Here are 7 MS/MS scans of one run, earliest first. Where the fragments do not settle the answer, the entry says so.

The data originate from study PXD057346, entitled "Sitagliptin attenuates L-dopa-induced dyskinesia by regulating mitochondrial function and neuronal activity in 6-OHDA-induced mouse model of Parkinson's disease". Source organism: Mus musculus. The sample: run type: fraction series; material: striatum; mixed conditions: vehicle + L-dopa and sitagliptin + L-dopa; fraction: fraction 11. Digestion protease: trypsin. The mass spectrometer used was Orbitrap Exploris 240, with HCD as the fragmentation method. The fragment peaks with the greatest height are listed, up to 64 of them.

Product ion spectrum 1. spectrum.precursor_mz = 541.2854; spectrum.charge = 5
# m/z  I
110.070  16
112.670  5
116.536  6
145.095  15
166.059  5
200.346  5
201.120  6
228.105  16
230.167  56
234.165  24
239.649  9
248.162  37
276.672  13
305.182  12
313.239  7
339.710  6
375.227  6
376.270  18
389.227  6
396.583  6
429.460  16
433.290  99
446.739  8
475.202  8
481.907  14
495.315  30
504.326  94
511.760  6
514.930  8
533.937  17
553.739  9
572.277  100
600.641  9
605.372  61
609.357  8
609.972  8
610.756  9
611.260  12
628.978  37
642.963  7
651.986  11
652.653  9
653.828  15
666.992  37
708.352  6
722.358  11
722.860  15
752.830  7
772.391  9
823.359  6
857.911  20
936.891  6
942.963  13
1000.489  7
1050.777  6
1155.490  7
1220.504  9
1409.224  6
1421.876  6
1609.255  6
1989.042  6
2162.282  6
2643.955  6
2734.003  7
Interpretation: (+229.16)-KHGGPADEERHVGDLGNVTAGK(+229.16) (about even); K(+229.16)HGGPADEERHVGDLGNVTAGK(+229.16) (about even)
Positional isomers that this scan does not fully resolve.
Fragment ions (best match): 572.28 -> b14(3+); 433.29 -> y2; 504.33 -> y3; 605.37 -> y4; 230.17 -> cleaved tag; 248.16 -> b2(2+); 666.99 -> b17(3+); 628.98 -> b16(3+); 495.32 -> b2; 857.91 -> b14(2+); 376.27 -> y1; 533.94 -> b13(3+); 110.07 -> H immonium; 722.86 -> b11(2+) iso1; 653.83 -> b10(2+); 481.91 -> b11(3+); 942.96 -> b16(2+); 276.67 -> b3(2+); 305.18 -> b4(2+); 722.36 -> b11(2+); 239.65 -> b2-17(2+); 514.93 -> b12(3+); 609.97 -> b15(3+); 609.36 -> b4; 446.74 -> b7(2+); 201.12 -> int VT; 389.23 -> b6(2+)

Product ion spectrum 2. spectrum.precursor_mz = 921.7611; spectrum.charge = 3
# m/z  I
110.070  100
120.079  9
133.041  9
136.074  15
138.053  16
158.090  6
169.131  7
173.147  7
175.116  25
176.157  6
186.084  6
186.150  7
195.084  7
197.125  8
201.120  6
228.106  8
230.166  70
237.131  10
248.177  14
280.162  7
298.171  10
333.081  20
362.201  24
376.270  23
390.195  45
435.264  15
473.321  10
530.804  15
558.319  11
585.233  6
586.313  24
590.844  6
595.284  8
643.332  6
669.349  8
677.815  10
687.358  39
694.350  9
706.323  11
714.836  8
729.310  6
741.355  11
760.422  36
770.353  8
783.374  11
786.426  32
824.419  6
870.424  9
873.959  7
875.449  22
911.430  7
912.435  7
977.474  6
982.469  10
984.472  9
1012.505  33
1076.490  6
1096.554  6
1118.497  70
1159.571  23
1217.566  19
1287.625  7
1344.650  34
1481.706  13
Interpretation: (+229.16)-C(+57.02)PVTVC(+57.02)GDVHGQFHDLM(+15.99)ELFR with an M+1 precursor (almost certain)
Fragment ions: 110.07 -> H immonium; 1118.50 -> b8; 230.17 -> cleaved tag; 390.20 -> b1; 687.36 -> b4; 760.42 -> y6-64; 1344.65 -> y11-64; 1012.51 -> y8-64; 786.43 -> b5; 175.12 -> y1; 362.20 -> a1; 586.31 -> b3; 1159.57 -> y9-64; 875.45 -> y7-64; 333.08 -> int C(+57.02)GD; 1217.57 -> b9; 435.26 -> y3; 1481.71 -> y12-64; 706.32 -> b11(2+); 558.32 -> a3; 237.13 -> int VH; 298.17 -> int PVT; 677.82 -> b10(2+); 120.08 -> F immonium; 133.04 -> C(cam) immonium; 770.35 -> b12(2+); 197.13 -> int PV; 669.35 -> b4-18; 1287.63 -> y10-64; 195.08 -> int HG; 280.16 -> int PVT-18; 169.13 -> int PV-28; 158.09 -> y1-17; 201.12 -> int VT; 186.08 -> int GQ; 824.42 -> y6

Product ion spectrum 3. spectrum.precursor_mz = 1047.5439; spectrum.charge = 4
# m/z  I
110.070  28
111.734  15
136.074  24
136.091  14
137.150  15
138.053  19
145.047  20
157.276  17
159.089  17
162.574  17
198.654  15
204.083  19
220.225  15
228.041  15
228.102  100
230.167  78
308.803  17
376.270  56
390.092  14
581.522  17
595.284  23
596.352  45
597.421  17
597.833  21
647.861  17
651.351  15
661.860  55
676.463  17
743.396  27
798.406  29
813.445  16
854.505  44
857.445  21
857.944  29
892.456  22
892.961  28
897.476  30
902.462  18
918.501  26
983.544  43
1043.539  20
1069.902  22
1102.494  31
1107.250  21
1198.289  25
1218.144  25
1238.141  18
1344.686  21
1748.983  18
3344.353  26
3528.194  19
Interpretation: (+229.16)-YSDK(+229.16)ELQYIDAISNK(+229.16)QGELENYVSDGYK(+229.16) with an M+1 precursor (highly likely)
Fragment ions: 230.17 -> cleaved tag; 376.27 -> y1; 661.86 -> b7(2+); 596.35 -> y3; 897.48 -> y6; 798.41 -> y5; 857.94 -> b10(2+) iso1; 892.96 -> b11(2+); 743.40 -> b8(2+); 136.07 -> Y immonium; 595.28 -> b3; 597.83 -> b6(2+); 857.45 -> b10(2+)

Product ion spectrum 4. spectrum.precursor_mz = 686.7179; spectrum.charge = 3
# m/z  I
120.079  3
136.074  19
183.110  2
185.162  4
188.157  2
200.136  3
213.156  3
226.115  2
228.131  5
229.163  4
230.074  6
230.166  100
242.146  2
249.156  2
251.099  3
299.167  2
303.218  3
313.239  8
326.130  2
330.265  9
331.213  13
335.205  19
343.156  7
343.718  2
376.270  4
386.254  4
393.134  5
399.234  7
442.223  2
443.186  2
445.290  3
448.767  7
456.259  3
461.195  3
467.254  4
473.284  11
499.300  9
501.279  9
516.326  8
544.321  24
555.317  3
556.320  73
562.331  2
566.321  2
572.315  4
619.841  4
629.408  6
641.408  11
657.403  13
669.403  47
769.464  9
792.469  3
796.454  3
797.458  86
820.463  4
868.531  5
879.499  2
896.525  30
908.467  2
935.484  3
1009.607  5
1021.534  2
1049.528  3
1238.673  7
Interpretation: (+229.16)-TPAGLQVLNDYLAD(-18.01)K(+229.16) (highly likely)
Fragment ions: 230.17 -> cleaved tag; 797.46 -> b6; 556.32 -> b4; 669.40 -> b5; 896.53 -> b7; 544.32 -> y3; 136.07 -> Y immonium; 331.21 -> b1; 657.40 -> y4; 641.41 -> a5; 473.28 -> y2; 499.30 -> b3; 769.46 -> a6; 343.16 -> int LND; 1238.67 -> b10; 230.07 -> int ND; 1009.61 -> b8; 393.13 -> int NDY; 868.53 -> a7; 228.13 -> int QV; 185.16 -> int VL-28; 376.27 -> y1; 820.46 -> y5; 467.25 -> int PAGLQ; 213.16 -> int VL; 456.26 -> y2-17; 1049.53 -> y7; 935.48 -> y6; 200.14 -> int QV-28; 303.22 -> a1; 226.12 -> int PAG; 299.17 -> int GLQ; 566.32 -> int PAGLQV; 242.15 -> int LQ; 442.22 -> int VLND; 879.50 -> b7-17

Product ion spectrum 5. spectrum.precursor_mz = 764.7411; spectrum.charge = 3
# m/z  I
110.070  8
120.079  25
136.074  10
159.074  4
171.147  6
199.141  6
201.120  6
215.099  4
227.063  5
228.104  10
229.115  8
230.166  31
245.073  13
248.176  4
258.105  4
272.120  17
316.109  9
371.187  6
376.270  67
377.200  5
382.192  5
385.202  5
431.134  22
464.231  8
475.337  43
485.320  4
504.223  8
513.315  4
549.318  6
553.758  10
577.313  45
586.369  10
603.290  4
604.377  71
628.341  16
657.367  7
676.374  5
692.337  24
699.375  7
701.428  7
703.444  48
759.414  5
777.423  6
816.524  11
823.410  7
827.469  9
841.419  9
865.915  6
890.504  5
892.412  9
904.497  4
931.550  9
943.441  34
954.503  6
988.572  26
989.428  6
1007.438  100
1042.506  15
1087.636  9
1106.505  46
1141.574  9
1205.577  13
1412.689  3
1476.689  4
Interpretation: (+229.16)-M(+15.99)SIN(+0.98)AEDVVVGDLVEVK(+229.16) (almost certain)
Fragment ions: 1007.44 -> b7; 604.38 -> y3; 376.27 -> y1; 703.44 -> y4; 1106.51 -> b8; 577.31 -> b3; 475.34 -> y2; 943.44 -> b7-64; 230.17 -> cleaved tag; 988.57 -> y7; 692.34 -> b4; 431.13 -> int N(+0.98)AED; 272.12 -> int VGD; 628.34 -> b4-64; 1042.51 -> b8-64; 1205.58 -> b9; 245.07 -> int ED; 816.52 -> y5; 586.37 -> y3-18; 892.41 -> b6; 1087.64 -> y8; 316.11 -> int N(+0.98)AE; 931.55 -> y6; 1141.57 -> b9-64; 229.12 -> int IN(+0.98); 464.23 -> b2; 699.38 -> b5-64; 201.12 -> int SI; 171.15 -> int VV-28; 989.43 -> b7-18; 371.19 -> int VVGD; 549.32 -> a3; 199.14 -> int VV; 227.06 -> int ED-18; 385.20 -> int VGDL; 377.20 -> b1; 513.32 -> b3-64; 1476.69 -> b12; 215.10 -> int DV; 1412.69 -> b12-64

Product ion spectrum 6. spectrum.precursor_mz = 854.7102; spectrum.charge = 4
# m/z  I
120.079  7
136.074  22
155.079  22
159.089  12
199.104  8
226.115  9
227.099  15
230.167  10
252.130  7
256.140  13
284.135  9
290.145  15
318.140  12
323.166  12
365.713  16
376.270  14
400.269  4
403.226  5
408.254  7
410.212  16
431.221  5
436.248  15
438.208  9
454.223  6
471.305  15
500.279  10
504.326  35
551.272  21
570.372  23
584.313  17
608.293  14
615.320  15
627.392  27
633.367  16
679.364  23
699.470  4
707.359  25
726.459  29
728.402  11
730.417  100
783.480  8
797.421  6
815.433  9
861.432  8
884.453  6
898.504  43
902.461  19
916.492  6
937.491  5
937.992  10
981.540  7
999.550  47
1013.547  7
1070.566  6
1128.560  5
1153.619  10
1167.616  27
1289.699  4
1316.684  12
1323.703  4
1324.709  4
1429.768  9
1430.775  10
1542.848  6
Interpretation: (+229.16)-GLAVGVGDTPGYLLPPQLN(+0.98)GVPGPWPEGAK(+229.16) (highly likely)
Fragment ions: 730.42 -> y5; 999.55 -> b9; 898.50 -> b8; 504.33 -> y3; 726.46 -> b6; 627.39 -> b5; 1167.62 -> y9; 570.37 -> b4; 155.08 -> int PG; 136.07 -> Y immonium; 551.27 -> int PPQLN(+0.98); 584.31 -> y9(2+); 633.37 -> y4; 365.71 -> y5(2+); 436.25 -> int LPPQ; 471.31 -> b3; 227.10 -> int PE; 608.29 -> int PPQLN(+0.98)G; 376.27 -> y1; 256.14 -> int PW-28; 318.14 -> int PGY; 323.17 -> int PPQ; 1316.68 -> b12; 159.09 -> W immonium; 1153.62 -> b11; 230.17 -> cleaved tag; 1430.78 -> b13 iso1; 937.99 -> y16(2+) iso1; 438.21 -> int PGPW; 226.12 -> int PQ; 1429.77 -> b13; 284.14 -> int PW; 199.10 -> int TP; 783.48 -> b7; 252.13 -> int PGP; 981.54 -> b9-18; 1013.55 -> y7; 1070.57 -> y8; 916.49 -> y6; 1542.85 -> b14; 454.22 -> int PQLN(+0.98); 431.22 -> int PGYL; 937.49 -> y16(2+); 1324.71 -> y11 iso1; 400.27 -> b2; 1323.70 -> y11

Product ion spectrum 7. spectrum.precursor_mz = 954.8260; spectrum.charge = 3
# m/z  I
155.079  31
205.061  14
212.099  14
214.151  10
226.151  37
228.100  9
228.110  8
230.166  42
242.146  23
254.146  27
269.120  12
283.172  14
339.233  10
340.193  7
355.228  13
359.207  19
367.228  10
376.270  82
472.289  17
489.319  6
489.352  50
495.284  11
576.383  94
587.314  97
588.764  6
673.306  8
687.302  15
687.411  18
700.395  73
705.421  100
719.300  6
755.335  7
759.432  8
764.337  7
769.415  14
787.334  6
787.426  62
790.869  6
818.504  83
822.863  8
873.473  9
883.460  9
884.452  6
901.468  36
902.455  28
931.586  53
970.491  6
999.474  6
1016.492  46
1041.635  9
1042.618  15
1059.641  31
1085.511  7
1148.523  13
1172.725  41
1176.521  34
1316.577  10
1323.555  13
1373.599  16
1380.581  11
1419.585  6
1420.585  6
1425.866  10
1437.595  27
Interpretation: (+229.16)-ELDLSNN(+0.98)C(+57.02)M(+15.99)GGPGVLQLLESLK(+229.16) (more likely than not); (+229.16)-ELDLSN(+0.98)NC(+57.02)M(+15.99)GGPGVLQLLESLK(+229.16) (less likely)
Positional isomers that this scan does not fully resolve.
Fragment ions (best match): 705.42 -> y4; 587.31 -> b3; 576.38 -> y3; 818.50 -> y5; 376.27 -> y1; 700.40 -> b4; 787.43 -> b5; 931.59 -> y6; 489.35 -> y2; 1016.49 -> b7; 230.17 -> cleaved tag; 1172.73 -> y8; 901.47 -> b6; 1176.52 -> b8; 155.08 -> int GP; 1059.64 -> y7; 254.15 -> int PGV; 1437.60 -> b11; 242.15 -> int LQ; 359.21 -> b1; 687.41 -> y4-18; 472.29 -> b2; 1373.60 -> b11-64; 1042.62 -> y7-17; 205.06 -> int M(+15.99)G; 769.42 -> b5-18; 212.10 -> int GGP; 1148.52 -> a8; 1323.56 -> b9; 355.23 -> int LQL; 269.12 -> int GGPG; 495.28 -> int PGVLQ; 1380.58 -> b10; 367.23 -> int PGVL; 1316.58 -> b10-64; 214.15 -> int LQ-28; 1425.87 -> y11; 883.46 -> b6-18; 873.47 -> a6; 1041.64 -> y7-18; 759.43 -> a5; 1420.59 -> b11-18 iso1; 999.47 -> b7-17; 1419.59 -> b11-18